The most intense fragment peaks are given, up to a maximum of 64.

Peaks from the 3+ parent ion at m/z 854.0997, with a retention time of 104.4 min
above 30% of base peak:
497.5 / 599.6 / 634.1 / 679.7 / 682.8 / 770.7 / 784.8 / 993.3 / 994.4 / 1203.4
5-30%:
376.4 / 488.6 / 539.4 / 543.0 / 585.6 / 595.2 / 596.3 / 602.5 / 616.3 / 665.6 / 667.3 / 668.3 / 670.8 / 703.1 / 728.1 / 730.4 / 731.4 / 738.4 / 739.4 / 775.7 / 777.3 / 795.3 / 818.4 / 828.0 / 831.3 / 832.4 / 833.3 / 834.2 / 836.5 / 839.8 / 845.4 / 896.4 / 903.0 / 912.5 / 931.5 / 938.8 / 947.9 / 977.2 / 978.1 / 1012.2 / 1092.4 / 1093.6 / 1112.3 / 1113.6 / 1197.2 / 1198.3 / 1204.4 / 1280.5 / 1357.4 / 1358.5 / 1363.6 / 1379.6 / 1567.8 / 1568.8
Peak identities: y1 = 376.4, y7^2+ = 497.5, y2 = 539.4, b7^2+ = 543.0, b8^2+ = 599.6, y9^2+ = 602.5, y3 or b4 = 667.3, b9^2+ = 679.7, y10^2+ = 682.8, b10^2+ = 728.1, y11-17^2+ or y11-18^2+ = 730.4, y4 = 738.4, y4 iso1 = 739.4, b5-18 = 777.3, b11^2+ = 784.8, b5 = 795.3, y6 = 896.4, b14-18^2+ = 903.0, y7 = 993.3, y9 = 1203.4, y9 iso1 = 1204.4, b9 = 1357.4, b9 iso1 = 1358.5, y10 = 1363.6, b11 = 1567.8, b11 iso1 = 1568.8
Suggested sequence: [+229.1629]-GWGHQC[+57.0215]ELC[+57.0215]PLPGTAQYK[+229.1629] - 0.99
PTMs: a TMT 6/10/11-plex tag on the N-terminus, carbamidomethylation on C6, carbamidomethylation on C9 and a TMT 6/10/11-plex tag on K18
Monoisotopic mass: 2559.2768 Da
Explained intensity: 58%
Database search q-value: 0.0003
Organism: Homo sapiens
Observed mass: 2559.277 Da
Residues whose order the peaks leave open: G1-Q5, C6-E7, G13-T14, A15-Q16

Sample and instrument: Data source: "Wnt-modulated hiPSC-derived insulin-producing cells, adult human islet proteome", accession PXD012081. The sample was obtained from Homo sapiens. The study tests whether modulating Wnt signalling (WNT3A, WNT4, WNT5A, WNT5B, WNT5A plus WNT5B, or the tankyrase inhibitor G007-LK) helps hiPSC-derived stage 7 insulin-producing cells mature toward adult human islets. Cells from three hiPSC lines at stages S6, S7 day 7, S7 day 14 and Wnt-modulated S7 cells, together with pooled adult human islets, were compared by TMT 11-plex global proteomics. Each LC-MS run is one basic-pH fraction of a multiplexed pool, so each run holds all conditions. Sample details: run type: fraction series; material: hiPSC-derived pancreatic endocrine cells and adult pancreatic islets (mixed in TMT pool); extract: basic pH reversed-phase peptide fraction. Protein digestion was performed with trypsin. The instrument was Orbitrap Fusion, and the fragmentation method was CID. Fragments were measured at unit resolution, so match them within 0.5 m/z.